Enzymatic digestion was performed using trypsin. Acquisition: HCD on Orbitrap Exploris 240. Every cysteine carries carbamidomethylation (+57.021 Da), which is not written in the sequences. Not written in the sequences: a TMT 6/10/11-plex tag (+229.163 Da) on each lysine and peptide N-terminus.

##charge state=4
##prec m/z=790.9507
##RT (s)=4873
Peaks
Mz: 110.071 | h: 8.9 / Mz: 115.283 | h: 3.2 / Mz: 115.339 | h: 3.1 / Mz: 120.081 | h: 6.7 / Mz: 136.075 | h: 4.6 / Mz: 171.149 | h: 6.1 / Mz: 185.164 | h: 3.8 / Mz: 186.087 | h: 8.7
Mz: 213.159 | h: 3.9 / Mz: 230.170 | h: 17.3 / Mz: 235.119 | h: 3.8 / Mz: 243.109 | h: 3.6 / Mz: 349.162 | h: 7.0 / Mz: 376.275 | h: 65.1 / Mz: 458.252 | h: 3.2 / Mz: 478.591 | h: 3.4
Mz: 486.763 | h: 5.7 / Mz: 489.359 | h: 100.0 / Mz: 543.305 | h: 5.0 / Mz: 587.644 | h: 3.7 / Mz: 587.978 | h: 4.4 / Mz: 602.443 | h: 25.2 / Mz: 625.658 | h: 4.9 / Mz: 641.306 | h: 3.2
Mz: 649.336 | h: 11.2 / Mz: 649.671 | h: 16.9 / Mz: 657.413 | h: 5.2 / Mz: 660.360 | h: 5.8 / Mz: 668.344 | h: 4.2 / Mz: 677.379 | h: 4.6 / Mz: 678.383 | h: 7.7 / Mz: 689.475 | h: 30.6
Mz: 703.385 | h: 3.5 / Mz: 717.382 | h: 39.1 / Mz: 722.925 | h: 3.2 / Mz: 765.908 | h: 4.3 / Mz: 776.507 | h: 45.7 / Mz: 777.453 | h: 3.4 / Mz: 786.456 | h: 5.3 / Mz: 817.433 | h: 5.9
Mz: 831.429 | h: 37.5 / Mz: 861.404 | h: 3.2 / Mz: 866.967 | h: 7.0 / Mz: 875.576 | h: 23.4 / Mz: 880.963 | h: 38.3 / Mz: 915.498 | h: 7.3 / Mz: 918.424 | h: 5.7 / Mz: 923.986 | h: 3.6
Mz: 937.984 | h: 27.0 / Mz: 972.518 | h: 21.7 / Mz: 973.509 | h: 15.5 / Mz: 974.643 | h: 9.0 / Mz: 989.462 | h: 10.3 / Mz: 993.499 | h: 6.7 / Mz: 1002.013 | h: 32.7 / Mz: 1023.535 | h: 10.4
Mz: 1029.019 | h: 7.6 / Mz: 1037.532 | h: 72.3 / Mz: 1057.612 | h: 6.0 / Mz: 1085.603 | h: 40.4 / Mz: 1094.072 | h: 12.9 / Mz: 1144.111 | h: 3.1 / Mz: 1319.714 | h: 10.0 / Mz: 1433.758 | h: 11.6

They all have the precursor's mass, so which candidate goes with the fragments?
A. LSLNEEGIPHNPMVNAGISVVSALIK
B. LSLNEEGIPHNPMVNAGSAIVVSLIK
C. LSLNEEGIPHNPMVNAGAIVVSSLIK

C

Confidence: near certain, 99%
Identified fragments: y2 489.359, b18++ 1037.532, y1 376.275, y5 776.507, b8 1085.603, b11++ 717.382, b14++ 880.963, b13++ 831.429, b17++ 1002.013, y4 689.475, b15++ 937.984, y3 602.443, y6 875.576, b7 972.518, tag ion 230.170, b16++ 973.509, b19++ 1094.072, b11 1433.758, b10 1319.714, y7 974.643, immonium H 110.071, int NA 186.087, b18-NH3++ 1029.019, b6 915.498, int PHN 349.162, b17-NH3++ 993.499, a8 1057.612, b10++ 660.360, b5 786.456, b4 657.413, b12++ 765.908, int IV 213.159, int PH 235.119, int IV-CO 185.164, int NAG 243.109